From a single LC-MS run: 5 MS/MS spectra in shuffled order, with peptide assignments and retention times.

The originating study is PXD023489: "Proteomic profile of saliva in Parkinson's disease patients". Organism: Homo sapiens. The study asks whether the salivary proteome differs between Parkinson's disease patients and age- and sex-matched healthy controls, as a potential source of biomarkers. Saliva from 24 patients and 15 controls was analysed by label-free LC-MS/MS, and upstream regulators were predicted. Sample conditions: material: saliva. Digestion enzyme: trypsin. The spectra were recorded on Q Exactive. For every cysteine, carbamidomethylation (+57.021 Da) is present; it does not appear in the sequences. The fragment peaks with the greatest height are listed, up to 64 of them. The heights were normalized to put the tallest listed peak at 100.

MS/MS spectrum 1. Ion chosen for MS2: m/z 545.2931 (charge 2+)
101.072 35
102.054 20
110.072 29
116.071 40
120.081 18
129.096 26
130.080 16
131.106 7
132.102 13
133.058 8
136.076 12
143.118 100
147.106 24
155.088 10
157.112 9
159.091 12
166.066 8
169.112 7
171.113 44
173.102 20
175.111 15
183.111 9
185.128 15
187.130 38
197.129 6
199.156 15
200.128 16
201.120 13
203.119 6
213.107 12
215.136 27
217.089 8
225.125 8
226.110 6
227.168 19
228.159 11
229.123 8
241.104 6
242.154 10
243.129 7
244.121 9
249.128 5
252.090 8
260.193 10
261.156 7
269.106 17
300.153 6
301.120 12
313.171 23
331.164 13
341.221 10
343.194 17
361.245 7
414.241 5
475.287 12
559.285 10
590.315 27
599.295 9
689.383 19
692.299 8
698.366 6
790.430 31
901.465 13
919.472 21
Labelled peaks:
imm(E)	102.05
a2	143.12
b2	171.11
b3	300.15
y3	361.25
y4	475.29
y5	590.32
y6	689.38
y7	790.43
y8-H2O	901.47
y8	919.47
Possible sequences:
1. GLETVDNTLK [99%]
Recorded at 53.0 min

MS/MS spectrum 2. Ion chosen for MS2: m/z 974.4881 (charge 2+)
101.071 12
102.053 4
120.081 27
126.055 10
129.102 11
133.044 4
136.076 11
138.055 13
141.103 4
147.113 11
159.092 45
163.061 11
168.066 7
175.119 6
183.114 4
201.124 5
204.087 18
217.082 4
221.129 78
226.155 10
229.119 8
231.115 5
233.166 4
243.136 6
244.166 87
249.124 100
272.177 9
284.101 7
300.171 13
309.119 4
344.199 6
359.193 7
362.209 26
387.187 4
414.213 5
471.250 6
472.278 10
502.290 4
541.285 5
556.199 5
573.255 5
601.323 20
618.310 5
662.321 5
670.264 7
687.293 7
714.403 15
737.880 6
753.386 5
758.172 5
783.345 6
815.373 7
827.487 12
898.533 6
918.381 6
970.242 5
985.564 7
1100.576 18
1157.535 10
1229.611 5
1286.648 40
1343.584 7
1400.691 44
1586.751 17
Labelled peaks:
imm(F)	120.08
y1-H2O	129.10
y1	147.11
imm(W)	159.09
int LD-CO	201.12
a2	221.13
y2-H2O	226.16
int LD	229.12
b2-H2O	231.12
int LE	243.14
y2	244.17
b2	249.12
int LW-CO	272.18
int LW	300.17
b3-H2O	344.20
y3	359.19
b3	362.21
int DSAL	387.19
int LWN	414.21
y4	472.28
y5	601.32
b5	662.32
y6	714.40
y7	827.49
y8	898.53
y9	985.56
y10	1100.58
y11	1229.61
y12	1286.65
y13	1400.69
y14	1586.75
Possible sequences:
1. TFLWNGEDSALLELDPK [99%]
Recorded at 153.5 min

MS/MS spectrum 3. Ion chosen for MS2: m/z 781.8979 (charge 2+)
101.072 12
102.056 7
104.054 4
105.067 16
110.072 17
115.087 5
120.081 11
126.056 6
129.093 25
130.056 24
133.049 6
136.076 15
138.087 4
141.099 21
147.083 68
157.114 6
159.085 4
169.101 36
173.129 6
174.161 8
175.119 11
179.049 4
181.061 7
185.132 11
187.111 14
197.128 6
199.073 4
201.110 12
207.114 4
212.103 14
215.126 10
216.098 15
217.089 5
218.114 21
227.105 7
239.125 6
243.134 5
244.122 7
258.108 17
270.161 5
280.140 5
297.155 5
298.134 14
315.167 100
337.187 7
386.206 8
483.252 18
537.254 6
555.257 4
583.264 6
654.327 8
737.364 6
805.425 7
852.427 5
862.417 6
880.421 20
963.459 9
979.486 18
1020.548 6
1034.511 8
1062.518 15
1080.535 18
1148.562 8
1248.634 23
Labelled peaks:
imm(Q)	101.07
imm(E)	102.06
b2	197.13
y2	218.11
y3-H2O	297.16
y3-NH3	298.13
y3	315.17
int PAPA	337.19
y4	386.21
y5	483.25
a5	555.26
b5	583.26
int PCPSIV	654.33
a8	852.43
b8-H2O	862.42
b8	880.42
b9	979.49
b10-H2O	1062.52
b10	1080.54
b12	1248.63
Possible sequences:
1. VPEPCPSIVTPAPAQ [99%]
Recorded at 74.1 min

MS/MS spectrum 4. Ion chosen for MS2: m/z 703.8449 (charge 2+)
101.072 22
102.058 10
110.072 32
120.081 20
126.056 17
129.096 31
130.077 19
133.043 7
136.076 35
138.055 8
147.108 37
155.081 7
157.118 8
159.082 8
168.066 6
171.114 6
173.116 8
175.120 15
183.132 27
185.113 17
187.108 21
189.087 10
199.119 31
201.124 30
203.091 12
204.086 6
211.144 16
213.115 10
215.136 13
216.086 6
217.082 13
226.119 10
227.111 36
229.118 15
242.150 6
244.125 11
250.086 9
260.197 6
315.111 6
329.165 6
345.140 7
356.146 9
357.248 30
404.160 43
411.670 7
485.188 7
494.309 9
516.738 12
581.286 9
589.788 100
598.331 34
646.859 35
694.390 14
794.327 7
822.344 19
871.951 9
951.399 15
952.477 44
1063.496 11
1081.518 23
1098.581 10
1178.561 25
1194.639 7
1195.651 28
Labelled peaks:
imm(H)	110.07
a2	201.12
b2	229.12
y2	260.20
int PEE	356.15
y3	357.25
int PEEE	485.19
y4	494.31
y10 2+	589.79
y6	694.39
y8	952.48
y9	1081.52
y10	1178.56
Possible sequences:
1. LDPEEEAEHPIK [99%]
Recorded at 49.3 min

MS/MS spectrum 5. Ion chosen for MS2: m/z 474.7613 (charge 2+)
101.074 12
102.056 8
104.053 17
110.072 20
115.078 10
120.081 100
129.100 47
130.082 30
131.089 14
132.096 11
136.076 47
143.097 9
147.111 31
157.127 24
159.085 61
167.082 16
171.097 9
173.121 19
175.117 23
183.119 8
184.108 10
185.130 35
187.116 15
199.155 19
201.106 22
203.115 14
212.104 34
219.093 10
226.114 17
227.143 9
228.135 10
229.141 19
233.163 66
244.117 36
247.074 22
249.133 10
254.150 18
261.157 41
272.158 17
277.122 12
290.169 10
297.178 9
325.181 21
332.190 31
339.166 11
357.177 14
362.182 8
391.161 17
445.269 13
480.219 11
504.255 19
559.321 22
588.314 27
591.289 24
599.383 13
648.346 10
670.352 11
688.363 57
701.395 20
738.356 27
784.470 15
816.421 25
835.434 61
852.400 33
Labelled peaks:
imm(E)	102.06
imm(F)	120.08
y1-H2O	129.10
y1	147.11
a2	233.16
b2	261.16
y3	332.19
int FEN	391.16
y4	445.27
b4	504.26
y5	559.32
b6-H2O	670.35
b6	688.36
y7	835.43
Possible sequences:
1. IFENLANK [99%]
Recorded at 53.3 min